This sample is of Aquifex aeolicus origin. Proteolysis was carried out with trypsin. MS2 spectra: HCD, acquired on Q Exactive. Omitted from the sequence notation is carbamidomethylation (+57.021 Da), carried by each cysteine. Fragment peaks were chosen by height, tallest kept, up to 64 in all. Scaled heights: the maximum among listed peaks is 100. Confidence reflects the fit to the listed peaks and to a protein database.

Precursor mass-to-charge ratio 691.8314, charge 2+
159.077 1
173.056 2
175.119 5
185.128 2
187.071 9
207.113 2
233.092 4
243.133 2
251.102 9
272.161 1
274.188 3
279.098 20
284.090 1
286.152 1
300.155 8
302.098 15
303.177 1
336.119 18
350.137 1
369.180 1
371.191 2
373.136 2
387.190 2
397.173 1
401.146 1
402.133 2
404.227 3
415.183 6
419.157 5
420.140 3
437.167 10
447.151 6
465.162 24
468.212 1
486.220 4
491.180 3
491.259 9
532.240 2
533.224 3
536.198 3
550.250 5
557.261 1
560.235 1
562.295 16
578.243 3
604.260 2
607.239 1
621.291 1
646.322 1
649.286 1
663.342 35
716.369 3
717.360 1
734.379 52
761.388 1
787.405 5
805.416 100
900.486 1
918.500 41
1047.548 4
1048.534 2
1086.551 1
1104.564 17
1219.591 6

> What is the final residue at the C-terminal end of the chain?
The residue is arginine (R).

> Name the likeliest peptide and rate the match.
YDGEIAATASTQR
Estimated probability: 99%

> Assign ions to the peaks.
ion	m/z
AS internal	159.08
DG internal	173.06
y1	175.12
IA internal	185.13
GE internal	187.07
EI internal	243.13
a2	251.10
b2	279.10
DGE-H2O internal	284.09
y2-NH3	286.15
GEI internal	300.16
DGE internal	302.10
y2	303.18
b3	336.12
GEIA internal	371.19
y3	404.23
DGEI internal	415.18
a4	437.17
b4-H2O	447.15
b4	465.16
y4	491.26
a5	550.25
b5-H2O	560.24
y5	562.30
b5	578.24
a6	621.29
y6-NH3	646.32
b6	649.29
y6	663.34
y7-H2O	716.37
y7-NH3	717.36
y7	734.38
y8-H2O	787.41
y8	805.42
y9-H2O	900.49
y9	918.50
y10	1047.55
y11-H2O	1086.55
y11	1104.56
y12	1219.59

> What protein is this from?
Fructose-1,6-bisphosphate aldolase/phosphatase (fbp, O67659), residues 208 to 220.

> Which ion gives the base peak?
m/z 805.416 represents y8, namely the last 8 residues (AATASTQR), charge 1+.

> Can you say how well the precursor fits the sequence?
Theory gives m/z 691.8310; the error is then +0.6 ppm.

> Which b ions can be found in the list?
b2, b3, b4, b5 and b6.